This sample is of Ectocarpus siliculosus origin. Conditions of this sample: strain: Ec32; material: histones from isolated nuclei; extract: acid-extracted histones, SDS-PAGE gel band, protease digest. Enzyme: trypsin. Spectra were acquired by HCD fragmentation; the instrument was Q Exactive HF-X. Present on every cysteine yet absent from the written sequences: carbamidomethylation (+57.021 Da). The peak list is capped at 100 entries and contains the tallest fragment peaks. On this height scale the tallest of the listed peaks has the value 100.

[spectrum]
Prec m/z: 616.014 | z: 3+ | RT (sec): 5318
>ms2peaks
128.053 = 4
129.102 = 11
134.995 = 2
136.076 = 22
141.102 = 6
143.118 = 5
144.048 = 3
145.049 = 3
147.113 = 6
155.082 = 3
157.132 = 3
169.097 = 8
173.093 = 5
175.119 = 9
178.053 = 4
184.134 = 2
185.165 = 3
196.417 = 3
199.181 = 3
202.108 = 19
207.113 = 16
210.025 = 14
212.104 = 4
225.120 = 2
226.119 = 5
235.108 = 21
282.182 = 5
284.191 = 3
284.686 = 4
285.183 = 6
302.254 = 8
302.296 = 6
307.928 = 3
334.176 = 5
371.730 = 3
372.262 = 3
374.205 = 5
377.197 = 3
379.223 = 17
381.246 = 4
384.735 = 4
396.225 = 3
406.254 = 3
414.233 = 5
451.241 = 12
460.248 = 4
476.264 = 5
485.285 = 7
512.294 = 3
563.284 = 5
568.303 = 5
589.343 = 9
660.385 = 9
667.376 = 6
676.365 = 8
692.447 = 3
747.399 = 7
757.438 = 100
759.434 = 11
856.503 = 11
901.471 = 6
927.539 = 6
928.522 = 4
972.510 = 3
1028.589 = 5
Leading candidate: YAVASALAATAVPALVMAR (99%)
Elemental formula: C83H140N22O23S
Explained intensity: 59%
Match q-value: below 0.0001
Source protein: Large ribosomal subunit protein uL4 C-terminal domain-containing protein (Esi_0454_0002, D7G1N6)
What each peak is:
175.119 → y1+
377.197 → y3+
476.264 → y4+
589.343 → y5+
660.385 → y6+
757.438 → y7+
379.223 → y7++
856.503 → y8+
927.539 → y9+
1028.589 → y10+
235.108 → b2+
334.176 → b3+
563.284 → b6+
676.365 → b7+
747.399 → b8+
901.471 → b10-H2O+
972.510 → b11-H2O+
207.113 → a2+
141.102 → int. PA-CO
155.082 → int. AT-H2O
169.097 → int. PA
173.093 → int. AT
282.182 → int. PAL
381.246 → int. VPAL
136.076 → immonium Y